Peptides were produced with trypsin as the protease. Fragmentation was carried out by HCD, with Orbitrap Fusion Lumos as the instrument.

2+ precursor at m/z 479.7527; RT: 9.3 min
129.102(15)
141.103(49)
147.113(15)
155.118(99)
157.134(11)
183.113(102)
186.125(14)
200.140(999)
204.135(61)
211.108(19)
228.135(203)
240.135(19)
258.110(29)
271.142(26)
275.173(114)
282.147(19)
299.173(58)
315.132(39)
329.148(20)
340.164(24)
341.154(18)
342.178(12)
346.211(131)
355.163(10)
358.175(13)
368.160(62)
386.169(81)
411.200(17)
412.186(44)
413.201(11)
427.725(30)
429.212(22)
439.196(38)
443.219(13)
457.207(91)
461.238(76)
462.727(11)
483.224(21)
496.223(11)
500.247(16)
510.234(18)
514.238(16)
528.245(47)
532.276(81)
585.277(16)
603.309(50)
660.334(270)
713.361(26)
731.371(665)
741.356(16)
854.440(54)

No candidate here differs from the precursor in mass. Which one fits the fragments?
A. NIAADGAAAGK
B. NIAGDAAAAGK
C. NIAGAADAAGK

Answer: C (NIAGAADAAGK). b and y ions matched in the spectrum: 8 for A, 9 for B and 11 for C.

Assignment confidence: secure, 99%
Annotation:
| m/z | ion |
|---|---|
| 129.102 | y1-H2O |
| 147.113 | y1 |
| 186.125 | y2-H2O |
| 200.140 | a2 |
| 204.135 | y2 |
| 211.108 | b2-NH3 |
| 228.135 | b2 |
| 258.110 | internal AAD |
| 271.142 | internal AGAA |
| 275.173 | y3 |
| 282.147 | b3-NH3 |
| 299.173 | b3 |
| 315.132 | internal GAAD |
| 329.148 | internal AADA |
| 346.211 | y4 |
| 461.238 | y5 |
| 532.276 | y6 |
| 603.309 | y7 |
| 660.334 | y8 |
| 713.361 | y9-H2O |
| 731.371 | y9 |